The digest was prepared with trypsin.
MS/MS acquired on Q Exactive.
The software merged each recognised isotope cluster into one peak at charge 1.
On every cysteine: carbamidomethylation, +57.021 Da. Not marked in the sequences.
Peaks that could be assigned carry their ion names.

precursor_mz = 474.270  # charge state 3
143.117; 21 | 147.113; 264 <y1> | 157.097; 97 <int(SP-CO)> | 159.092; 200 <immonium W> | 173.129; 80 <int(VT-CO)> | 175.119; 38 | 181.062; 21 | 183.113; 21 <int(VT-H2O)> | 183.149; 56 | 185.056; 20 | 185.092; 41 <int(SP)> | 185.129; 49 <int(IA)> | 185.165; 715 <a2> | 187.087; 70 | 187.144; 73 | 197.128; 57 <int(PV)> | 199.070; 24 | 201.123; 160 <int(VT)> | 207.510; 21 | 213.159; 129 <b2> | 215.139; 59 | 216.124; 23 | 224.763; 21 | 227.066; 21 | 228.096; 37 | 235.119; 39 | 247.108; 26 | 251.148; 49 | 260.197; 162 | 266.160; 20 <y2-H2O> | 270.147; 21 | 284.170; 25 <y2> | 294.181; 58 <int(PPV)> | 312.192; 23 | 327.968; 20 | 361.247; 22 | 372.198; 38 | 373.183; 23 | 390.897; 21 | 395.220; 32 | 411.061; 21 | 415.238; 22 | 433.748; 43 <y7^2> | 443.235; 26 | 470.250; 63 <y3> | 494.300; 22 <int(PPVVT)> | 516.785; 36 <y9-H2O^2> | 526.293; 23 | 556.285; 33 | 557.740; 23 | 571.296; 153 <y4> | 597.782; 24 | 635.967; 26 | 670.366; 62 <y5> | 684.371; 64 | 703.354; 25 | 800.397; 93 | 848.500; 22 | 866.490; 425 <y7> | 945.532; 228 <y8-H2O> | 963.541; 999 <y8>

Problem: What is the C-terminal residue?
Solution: Lysine (K)

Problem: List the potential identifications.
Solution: VIASSPPVVTWHK
Est. probability: 99%

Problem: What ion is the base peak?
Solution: At m/z 963.541: y8, corresponding to the last 8 residues (PPVVTWHK), charge 1+.

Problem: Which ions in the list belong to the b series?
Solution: b2.